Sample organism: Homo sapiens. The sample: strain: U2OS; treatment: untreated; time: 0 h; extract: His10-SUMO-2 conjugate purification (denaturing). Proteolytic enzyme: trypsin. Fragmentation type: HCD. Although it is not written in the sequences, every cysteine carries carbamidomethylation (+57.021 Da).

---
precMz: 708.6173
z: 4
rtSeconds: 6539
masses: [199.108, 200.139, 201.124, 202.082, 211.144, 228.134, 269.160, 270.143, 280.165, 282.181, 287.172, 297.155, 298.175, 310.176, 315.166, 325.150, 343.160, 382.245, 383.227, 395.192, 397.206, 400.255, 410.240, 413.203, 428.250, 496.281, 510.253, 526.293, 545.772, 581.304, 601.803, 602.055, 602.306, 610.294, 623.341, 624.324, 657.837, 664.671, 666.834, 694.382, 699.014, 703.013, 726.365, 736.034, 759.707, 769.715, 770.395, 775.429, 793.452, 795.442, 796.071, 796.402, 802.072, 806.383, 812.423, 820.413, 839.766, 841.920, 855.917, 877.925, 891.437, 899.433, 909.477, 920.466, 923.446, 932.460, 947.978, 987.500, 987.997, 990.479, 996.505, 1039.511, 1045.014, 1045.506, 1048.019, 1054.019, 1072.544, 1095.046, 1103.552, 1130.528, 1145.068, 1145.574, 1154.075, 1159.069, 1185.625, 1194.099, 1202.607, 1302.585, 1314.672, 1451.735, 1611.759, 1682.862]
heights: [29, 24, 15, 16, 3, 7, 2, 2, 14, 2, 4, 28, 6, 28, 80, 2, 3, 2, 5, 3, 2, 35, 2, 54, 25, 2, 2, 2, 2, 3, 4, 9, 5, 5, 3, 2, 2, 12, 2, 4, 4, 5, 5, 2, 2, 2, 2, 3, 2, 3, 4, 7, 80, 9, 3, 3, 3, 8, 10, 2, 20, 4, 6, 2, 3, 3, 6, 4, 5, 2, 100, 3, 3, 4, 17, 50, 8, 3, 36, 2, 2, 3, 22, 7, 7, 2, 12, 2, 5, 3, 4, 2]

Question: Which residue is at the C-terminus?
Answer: Lysine, i.e. K.

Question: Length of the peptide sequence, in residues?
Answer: Number of residues: 24.

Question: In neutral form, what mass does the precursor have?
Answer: The calculation (m/z − 1.00728) × 4 returns 2830.440 Da.

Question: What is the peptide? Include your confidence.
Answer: LSNLPTVDPIAVCHELYNTIRDYK, high

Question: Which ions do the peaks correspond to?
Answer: 996.505 [y16(2+)], 802.072 [y20(3+)], 315.166 [b3], 413.203 [int. PTVD], 1054.019 [y17(2+)], 1103.552 [y18(2+)], 400.255 [a4], 199.108 [int. PT], 310.176 [y2], 297.155 [b3-H2O], 428.250 [b4], 200.139 [int. NL-CO], 1154.075 [y19(2+)], 891.437 [y14(2+)], 202.082 [int. SN], 201.124 [b2], 280.165 [int. PTV-H2O], 1202.607 [y20(2+)], 664.671 [y16(3+)], 855.917 [y13(2+)], 806.383 [y12(2+)], 1072.544 [y8], 1185.625 [y9], 228.134 [int. NL], 909.477 [y7], 947.978 [y15(2+)], 298.175 [int. PTV], 987.997 [y16-NH3(2+)], 703.013 [y17(3+)], 726.365 [y11(2+)], 1314.672 [y10], 1045.506 [y17-NH3(2+)], 694.382 [y5], 287.172 [a3], 987.500 [y16-H2O(2+)], 1611.759 [y12], 211.144 [int. LP], 795.442 [y6], 1145.574 [y19-H2O(2+) 13C], 1095.046 [y18-NH3(2+)], 1451.735 [y11], 623.341 [int. PTVDPI], 839.766 [y21(3+)], 1045.014 [y17-H2O(2+)], 581.304 [y4], 282.181 [int. PIA], 410.240 [b4-H2O], 397.206 [int. DPIA], 736.034 [y18(3+)], 1194.099 [y20-NH3(2+)], 1145.068 [y19-H2O(2+)], 769.715 [y19(3+)], 920.466 [b9-NH3], 657.837 [y10(2+)], 510.253 [int. PTVDP]

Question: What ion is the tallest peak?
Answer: At m/z 996.505 the ion is y16(2+), which denotes the last 16 residues (PIAVCHELYNTIRDYK), charge 2+.